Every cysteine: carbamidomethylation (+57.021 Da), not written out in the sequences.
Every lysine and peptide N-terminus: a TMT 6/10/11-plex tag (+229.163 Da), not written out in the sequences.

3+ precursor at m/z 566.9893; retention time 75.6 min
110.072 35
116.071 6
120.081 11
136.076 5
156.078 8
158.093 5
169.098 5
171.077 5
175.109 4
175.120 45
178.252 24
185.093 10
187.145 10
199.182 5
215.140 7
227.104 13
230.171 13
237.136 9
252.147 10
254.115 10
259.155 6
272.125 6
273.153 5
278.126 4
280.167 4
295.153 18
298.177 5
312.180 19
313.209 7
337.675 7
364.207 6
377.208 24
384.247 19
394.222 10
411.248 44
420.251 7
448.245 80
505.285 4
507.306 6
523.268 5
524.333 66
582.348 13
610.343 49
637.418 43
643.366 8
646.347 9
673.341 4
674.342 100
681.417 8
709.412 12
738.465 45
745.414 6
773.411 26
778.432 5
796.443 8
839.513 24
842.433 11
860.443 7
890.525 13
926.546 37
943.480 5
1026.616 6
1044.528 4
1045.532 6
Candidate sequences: {"M[Oxidation]APEVSTTLIVHR": 0.99}
Modifications: oxidation on M1
From protein: Chromosome segregation ATPase-like protein (Dhaf_0670, B8FVU9)
Species: Desulfitobacterium hafniense
Residues the ladder does not order: P3-E4
Labelled peaks: b4 = 674.342; b2 = 448.245; y4 = 524.333; b4-CH4SO = 610.343; y1 = 175.120; y6 = 738.465; y3 = 411.248; y5 = 637.418; y8 = 926.546; imm H = 110.072; b5 = 773.411; b1 = 377.208; y7 = 839.513; b2-CH4SO = 384.247; y2 = 312.180; y2-NH3 = 295.153; int. PE = 227.104; cleaved tag = 230.171; b5-CH4SO = 709.412; b6-H2O = 842.433; y3-NH3 = 394.222; int. TL-CO = 187.145; a4 = 646.347; int. VH = 237.136; b6-CH4SO = 796.443; b6 = 860.443; int. TL = 215.140; a2 = 420.251; a5 = 745.414; b8-H2O+i = 1045.532; y4-NH3 = 507.306; b7-H2O = 943.480; y1-NH3 = 158.093; int. AP = 169.098; b8-H2O = 1044.528

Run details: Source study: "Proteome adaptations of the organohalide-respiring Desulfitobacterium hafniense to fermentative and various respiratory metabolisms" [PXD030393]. The sample comes from Desulfitobacterium hafniense DCB-2. Sample details: strain: DCB-2; material: cells; extract: OFF-Gel peptide fraction; fraction: 10. The protease here was trypsin. Instrument used: Orbitrap Fusion Lumos. Fragmentation used: HCD.